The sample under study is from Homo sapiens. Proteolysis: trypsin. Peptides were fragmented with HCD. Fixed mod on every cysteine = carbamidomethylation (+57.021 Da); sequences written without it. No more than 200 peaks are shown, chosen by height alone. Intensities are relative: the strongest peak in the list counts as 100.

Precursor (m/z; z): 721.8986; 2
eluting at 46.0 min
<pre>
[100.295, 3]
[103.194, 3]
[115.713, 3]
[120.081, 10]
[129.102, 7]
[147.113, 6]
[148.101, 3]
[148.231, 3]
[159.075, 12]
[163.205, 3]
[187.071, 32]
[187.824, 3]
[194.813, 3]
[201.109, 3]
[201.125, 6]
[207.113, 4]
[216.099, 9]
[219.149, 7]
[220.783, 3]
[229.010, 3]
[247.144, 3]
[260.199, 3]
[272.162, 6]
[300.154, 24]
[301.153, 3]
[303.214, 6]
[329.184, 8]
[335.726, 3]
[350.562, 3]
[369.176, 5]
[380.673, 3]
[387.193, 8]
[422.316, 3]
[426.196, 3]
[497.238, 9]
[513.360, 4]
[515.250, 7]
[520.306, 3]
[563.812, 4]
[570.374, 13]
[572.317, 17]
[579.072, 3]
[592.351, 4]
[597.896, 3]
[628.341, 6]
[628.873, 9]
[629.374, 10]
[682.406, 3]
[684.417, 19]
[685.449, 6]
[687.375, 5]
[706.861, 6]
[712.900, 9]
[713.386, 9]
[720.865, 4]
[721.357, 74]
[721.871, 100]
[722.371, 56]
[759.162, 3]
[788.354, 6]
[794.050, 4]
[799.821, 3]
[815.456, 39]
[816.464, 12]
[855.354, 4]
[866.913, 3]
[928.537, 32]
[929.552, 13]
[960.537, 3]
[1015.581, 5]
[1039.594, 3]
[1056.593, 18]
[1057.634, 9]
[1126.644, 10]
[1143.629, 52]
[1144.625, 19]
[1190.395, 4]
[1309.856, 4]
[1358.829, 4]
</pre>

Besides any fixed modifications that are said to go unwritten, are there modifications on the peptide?
No.

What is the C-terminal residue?
K, that is, lysine.

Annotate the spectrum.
{"1143.63": "y10", "815.46": "y7", "928.54": "y8", "187.07": "b2", "300.15": "b3", "1144.63": "y10+i", "684.42": "y6", "1056.59": "y9", "572.32": "y10(2+)", "570.37": "y5", "159.08": "a2", "816.46": "y7+i", "629.37": "y11(2+)+i", "497.24": "b5-H2O", "216.10": "SQ internal", "713.39": "precursor-NH3(2+)", "712.90": "precursor-H2O(2+)", "628.87": "y11(2+)", "387.19": "b4", "329.18": "LSQ internal", "129.10": "y1-H2O", "515.25": "b5", "147.11": "y1", "628.34": "b6", "303.21": "y2", "201.13": "LS internal", "272.16": "a3", "369.18": "b4-H2O", "563.81": "y10-NH3(2+)", "513.36": "y4"}

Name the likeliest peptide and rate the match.
DALSQLMNGPIRK
Est. probability: 0.90

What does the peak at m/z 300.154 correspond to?
m/z 300.154 is b3: the first 3 residues (DAL), charge 1+.